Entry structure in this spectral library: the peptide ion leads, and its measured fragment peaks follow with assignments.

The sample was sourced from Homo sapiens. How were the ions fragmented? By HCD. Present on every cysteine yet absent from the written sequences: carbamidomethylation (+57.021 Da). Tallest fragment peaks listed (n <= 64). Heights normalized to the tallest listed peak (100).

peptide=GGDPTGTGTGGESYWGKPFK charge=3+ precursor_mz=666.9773
147.1124: 28 y1
159.0763: 17 TG internal
159.0914: 43 Imm-W
166.0860: 27
171.1124: 30 PT-CO internal
175.1186: 14
181.0963: 16 PT-H2O internal
186.1230: 13 GK internal
199.1072: 36 PT internal
201.1414: 15
217.1330: 11 PF-CO internal
229.1363: 32
230.0764: 28 b3
245.1276: 12 PF internal
246.1263: 54
257.1309: 15
263.1383: 69
274.1216: 41
294.1809: 14 y2
327.1291: 13 b4
373.2193: 11 y3-H2O
381.7171: 16 y6++
391.2321: 100 y3
403.1637: 38
404.1653: 42
481.1519: 11
494.2416: 38
519.3239: 13 y4
564.2772: 12
565.8167: 17
576.3483: 56 y5
584.6169: 14
585.2810: 16
590.6196: 69 y17+++
628.3087: 28 y11++
668.8294: 30
676.2926: 31
678.8271: 14 y12++
707.3373: 42 y13++
757.8649: 19 y14++
758.3513: 18
762.4280: 77 y6
777.8701: 18
786.3751: 68 y15++
789.3721: 19
827.3501: 21
827.8895: 13 y16-H2O++
828.3846: 19 y16-NH3++
836.8984: 44 y16++
837.3999: 54 y16++ M+1
841.8945: 19
842.3925: 29
877.4176: 12
885.4359: 54
890.4217: 22
925.4915: 16 y7
987.4684: 50
1012.5227: 28 y8
1074.4982: 40
1198.5962: 12 y10
1255.6049: 16 y11
1256.6116: 18 y11 M+1
1413.6697: 13 y13
1414.6660: 13 y13 M+1
Estimated confidence: very strong